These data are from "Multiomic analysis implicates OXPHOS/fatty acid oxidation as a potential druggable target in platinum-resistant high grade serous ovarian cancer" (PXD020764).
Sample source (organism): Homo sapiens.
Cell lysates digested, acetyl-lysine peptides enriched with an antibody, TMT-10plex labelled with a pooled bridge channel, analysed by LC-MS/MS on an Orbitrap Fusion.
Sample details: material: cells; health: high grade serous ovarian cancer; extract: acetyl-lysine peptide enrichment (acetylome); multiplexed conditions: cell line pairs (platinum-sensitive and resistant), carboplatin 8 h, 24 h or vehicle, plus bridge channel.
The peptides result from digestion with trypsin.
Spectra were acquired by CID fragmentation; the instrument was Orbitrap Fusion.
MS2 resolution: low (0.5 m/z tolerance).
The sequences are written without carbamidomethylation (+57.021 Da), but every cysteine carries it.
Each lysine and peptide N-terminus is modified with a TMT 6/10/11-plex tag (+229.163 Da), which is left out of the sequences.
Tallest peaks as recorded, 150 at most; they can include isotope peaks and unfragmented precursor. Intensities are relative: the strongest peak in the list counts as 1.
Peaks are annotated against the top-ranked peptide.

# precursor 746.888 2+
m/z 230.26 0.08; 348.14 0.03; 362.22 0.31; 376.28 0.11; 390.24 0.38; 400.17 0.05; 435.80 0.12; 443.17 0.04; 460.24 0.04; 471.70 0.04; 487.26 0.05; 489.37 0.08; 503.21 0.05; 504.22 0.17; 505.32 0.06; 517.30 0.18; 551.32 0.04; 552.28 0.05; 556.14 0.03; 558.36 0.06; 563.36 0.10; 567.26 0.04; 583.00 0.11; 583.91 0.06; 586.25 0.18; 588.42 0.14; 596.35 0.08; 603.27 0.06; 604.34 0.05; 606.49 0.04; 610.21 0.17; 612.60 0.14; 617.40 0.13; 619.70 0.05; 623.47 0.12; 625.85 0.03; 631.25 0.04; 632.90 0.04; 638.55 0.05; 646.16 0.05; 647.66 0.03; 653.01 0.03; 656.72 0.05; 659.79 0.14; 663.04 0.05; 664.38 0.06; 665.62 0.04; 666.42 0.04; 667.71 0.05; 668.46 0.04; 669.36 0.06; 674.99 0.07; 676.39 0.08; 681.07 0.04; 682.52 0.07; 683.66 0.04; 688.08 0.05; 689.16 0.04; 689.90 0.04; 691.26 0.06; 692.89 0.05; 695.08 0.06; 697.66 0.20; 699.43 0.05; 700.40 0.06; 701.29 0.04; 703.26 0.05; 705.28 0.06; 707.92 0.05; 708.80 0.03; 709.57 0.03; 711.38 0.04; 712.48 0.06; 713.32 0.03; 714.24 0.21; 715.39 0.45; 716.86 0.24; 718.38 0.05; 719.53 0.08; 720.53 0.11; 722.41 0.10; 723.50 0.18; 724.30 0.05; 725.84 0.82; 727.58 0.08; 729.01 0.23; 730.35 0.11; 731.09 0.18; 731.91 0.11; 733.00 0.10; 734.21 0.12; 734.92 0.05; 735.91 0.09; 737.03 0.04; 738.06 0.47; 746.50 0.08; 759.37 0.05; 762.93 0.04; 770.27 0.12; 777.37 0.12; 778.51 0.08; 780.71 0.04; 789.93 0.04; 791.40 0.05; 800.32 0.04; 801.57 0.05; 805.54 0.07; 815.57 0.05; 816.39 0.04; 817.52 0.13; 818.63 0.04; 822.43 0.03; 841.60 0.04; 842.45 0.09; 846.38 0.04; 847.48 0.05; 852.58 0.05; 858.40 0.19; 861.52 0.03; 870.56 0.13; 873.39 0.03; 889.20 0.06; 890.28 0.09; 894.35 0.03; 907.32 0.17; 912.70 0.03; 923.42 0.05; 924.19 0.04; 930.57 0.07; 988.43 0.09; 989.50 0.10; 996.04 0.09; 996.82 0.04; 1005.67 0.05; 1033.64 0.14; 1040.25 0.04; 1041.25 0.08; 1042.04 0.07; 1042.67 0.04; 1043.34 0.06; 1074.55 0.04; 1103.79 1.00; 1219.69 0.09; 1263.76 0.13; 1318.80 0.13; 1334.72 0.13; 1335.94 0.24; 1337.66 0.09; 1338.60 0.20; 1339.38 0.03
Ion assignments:
460.24  y3 +WVR
623.47  y4 +Y
770.27  y5 +F
907.32  y6 +H
1103.79  y8 +PV
390.24  b1 +C
487.26  b2 +P
586.25  b3 +V
723.50  b4 +H
870.56  b5 +F
1033.64  b6 +Y
1219.69  b7 +W
1318.80  b8 +V
989.50  y7-17
852.58  b5-18
362.22  a1
558.36  a3
738.06  prec-18^2
724.30  b4+i
Candidate: CPVHFYWVR (confidence 0.99)
Mods: only the fixed ones
Chemical formula: C69[13C]4H102N17[15N]O14S
Matched intensity: 26%
Backbone bonds with an ion: 8 of 8
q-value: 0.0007
Species: Homo sapiens
Neutral mass: 1491.761 Da
Residues whose order the peaks leave open: none